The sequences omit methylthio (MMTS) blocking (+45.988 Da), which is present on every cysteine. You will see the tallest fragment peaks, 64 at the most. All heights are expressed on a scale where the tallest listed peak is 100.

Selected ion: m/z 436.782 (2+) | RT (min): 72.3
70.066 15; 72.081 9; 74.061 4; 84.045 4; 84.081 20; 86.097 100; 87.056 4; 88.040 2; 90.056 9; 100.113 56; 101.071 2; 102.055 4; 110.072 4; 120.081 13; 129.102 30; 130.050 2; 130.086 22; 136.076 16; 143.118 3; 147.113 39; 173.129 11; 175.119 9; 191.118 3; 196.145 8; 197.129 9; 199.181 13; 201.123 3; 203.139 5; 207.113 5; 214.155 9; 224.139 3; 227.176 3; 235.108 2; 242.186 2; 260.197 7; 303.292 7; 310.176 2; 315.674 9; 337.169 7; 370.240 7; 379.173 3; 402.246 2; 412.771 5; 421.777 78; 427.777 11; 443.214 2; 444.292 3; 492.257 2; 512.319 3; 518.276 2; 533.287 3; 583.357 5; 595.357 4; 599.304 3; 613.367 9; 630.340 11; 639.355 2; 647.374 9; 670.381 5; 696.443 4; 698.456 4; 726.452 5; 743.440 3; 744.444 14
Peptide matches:
#1 EIRLTLK (95%)
Elemental formula: C39H73N11O11
Share of listed intensity explained: 40%
Bonds covered: 3 of 6
Source protein: Kinesin-like protein KIF18B (Kif18b, Q6PFD6)
Taxon: Mus musculus
Assigned peaks: 86.10: immonium L/I; 147.11: y1; 129.10: y1-H2O; 130.09: y1-NH3; 84.08: immonium K-NH3; 427.78: parent-H2O^2; 613.37: b5; 260.20: y2; 726.45: b6; 74.06: immonium T; 595.36: b5-H2O; 102.06: a1; 84.05: immonium E-H2O; 698.46: a6; 512.32: b4; 242.19: y2-H2O

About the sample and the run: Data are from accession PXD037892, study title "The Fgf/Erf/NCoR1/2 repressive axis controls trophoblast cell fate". In terms of species, the sample is from Mus musculus. enzyme=trypsin. Note that fragmentation was by HCD.